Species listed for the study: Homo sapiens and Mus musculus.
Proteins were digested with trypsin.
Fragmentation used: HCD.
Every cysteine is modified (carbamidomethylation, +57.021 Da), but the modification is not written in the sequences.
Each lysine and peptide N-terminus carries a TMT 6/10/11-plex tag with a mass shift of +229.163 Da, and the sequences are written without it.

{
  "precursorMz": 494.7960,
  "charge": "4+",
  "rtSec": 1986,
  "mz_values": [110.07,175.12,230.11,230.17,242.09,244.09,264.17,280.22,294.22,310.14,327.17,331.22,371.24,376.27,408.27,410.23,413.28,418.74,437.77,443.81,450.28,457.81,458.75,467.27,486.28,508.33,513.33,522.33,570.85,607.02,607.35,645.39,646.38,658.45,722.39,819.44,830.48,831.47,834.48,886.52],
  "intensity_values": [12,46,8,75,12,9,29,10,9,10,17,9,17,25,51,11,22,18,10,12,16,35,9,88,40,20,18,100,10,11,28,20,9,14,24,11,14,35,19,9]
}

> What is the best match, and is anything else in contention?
{"KVEVEPPPDRPVR": 0.99}

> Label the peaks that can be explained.
175.12: y_1, 230.17: cleaved tag, 264.17: y_4^2+, 294.22: b_1^2+, 310.14: int. PPD, 371.24: y_3, 408.27: b_3^2+, 410.23: y_7-NH3^2+, 418.74: y_7^2+, 457.81: b_4^2+, 458.75: y_8-NH3^2+, 467.27: y_8^2+, 522.33: b_5^2+, 570.85: b_6^2+, 722.39: y_6-NH3, 819.44: y_7-NH3

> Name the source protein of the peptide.
Bromodomain-containing protein 9 (BRD9, Q9H8M2, Homo sapiens), residues 115 to 127; number of other genes with the same peptide: 1.

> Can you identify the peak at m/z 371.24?
m/z: 371.24 | Ion: y_3 | Description: the last 3 residues (PVR), charge 1+

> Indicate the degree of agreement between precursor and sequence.
-3.6 ppm, based on a calculated m/z of 494.7978.

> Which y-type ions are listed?
y1, y3, y4, y7 and y8.